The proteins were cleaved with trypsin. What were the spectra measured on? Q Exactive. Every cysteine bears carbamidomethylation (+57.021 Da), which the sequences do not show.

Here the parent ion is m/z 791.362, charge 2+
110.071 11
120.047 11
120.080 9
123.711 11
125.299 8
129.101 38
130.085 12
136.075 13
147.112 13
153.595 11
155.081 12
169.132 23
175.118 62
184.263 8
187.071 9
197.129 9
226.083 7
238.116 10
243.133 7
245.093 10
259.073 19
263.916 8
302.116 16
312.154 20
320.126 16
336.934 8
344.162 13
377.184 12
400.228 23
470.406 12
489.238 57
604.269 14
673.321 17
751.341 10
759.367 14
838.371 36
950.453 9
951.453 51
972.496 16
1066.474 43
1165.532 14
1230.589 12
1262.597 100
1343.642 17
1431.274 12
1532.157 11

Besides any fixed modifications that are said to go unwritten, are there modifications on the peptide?
Yes, record oxidation on M3.

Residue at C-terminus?
It is arginine (R).

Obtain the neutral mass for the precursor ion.
1580.709 Da. Working: subtract the proton mass 1.00728 from the m/z, then multiply by 2.

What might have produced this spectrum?
ATM(+15.99)PVDISFDQADR
Match confidence: 99%

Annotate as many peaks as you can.
- imm. F, 120.080
- b2-H2O, 155.081
- int(PV-CO), 169.132
- y1, 175.118
- int(AD), 187.071
- int(PV), 197.129
- int(M(+15.99)P), 245.093
- b3-H2O, 302.116
- int(PVD), 312.154
- b3, 320.126
- y3-NH3, 344.162
- y4, 489.238
- y5, 604.269
- y6, 751.341
- prec-CH4SO 2+, 759.367
- y7, 838.371
- y8, 951.453
- y9, 1066.474
- y10, 1165.532
- y11, 1262.597

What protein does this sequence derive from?
Putative Heavy metal efflux pump, CzcA family, Acriflavine resistance protein B (NITMOv2_2410, A0A0K2GCY9), residues 560 to 573.

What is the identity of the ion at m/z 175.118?
The annotation at m/z 175.118 is y1, which stands for the last residue (R), charge 1+.